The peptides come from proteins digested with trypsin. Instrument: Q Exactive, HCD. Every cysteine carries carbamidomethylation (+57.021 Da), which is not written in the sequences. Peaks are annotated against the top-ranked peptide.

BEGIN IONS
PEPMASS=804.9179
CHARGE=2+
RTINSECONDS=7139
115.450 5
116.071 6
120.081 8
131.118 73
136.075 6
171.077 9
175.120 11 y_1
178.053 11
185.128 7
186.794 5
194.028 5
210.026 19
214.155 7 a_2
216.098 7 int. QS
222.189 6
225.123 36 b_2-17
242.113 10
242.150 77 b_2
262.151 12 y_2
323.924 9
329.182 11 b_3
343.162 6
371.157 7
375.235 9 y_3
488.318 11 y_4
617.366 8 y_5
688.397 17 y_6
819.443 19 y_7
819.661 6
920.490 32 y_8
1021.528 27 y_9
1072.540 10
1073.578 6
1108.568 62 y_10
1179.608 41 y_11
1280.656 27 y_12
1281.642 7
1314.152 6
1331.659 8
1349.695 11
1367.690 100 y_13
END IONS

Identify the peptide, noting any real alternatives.
1. LQSTASTTMAELLSR (99%)

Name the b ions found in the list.
b2 and b3.